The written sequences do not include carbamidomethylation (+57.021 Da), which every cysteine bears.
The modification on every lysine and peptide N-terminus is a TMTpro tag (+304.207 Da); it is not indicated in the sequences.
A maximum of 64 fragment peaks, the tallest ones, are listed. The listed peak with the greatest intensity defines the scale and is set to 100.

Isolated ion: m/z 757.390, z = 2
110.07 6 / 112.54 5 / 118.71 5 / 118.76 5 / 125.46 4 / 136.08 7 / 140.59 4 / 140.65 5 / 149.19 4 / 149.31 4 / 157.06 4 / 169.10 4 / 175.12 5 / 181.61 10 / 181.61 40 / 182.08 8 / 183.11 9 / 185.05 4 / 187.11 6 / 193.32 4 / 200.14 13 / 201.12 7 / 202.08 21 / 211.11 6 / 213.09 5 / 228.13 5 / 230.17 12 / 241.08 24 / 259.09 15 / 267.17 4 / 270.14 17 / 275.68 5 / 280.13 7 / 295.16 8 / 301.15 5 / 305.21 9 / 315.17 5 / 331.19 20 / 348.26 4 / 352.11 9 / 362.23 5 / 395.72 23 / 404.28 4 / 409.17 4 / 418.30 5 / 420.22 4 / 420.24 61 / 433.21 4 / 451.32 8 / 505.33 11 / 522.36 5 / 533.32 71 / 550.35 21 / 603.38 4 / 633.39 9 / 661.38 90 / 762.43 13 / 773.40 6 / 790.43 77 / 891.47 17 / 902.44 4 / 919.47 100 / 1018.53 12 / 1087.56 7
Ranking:
* DLQEEVSNLY: 99%
Chemical formula: C60[13C]7H105N13[15N]2O24; Matched intensity: 67%; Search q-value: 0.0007; Protein match: E3 UFM1-protein ligase 1 (UFL1, O94874); Position in protein: 539-548; Taxon: Homo sapiens; Observed mass: 1512.765 Da; Termini: one end was not made by the enzyme; Residues the ladder does not order: S7-N8
Marked peaks: 182.08 (y1), 295.16 (y2), 420.24 (b1), 533.32 (b2), 661.38 (b3), 790.43 (b4), 919.47 (b5), 1018.53 (b6), 773.40 (b4-NH3), 902.44 (b5-NH3), 1087.56 (b7-H2O), 505.33 (a2), 633.39 (a3), 762.43 (a4), 891.47 (a5), 169.10 (int(VS-H2O)), 187.11 (int(VS)), 200.14 (int(NL-CO)), 202.08 (int(SN)), 228.13 (int(NL)), 241.08 (int(EE-H2O)), 259.09 (int(EE)), 301.15 (int(VSN)), 315.17 (int(SNL)), 136.08 (Imm-Y), 305.21 (cleaved tag)

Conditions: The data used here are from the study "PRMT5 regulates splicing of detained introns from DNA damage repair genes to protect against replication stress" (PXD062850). The sample was prepared from Homo sapiens. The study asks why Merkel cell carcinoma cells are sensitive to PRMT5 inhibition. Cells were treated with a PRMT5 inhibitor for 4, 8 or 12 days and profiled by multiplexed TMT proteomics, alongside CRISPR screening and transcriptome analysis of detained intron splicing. The sample: material: Merkel cell carcinoma cells. Digestion was done with trypsin. The fragmentation method was HCD, and the measurements were made on Orbitrap Eclipse.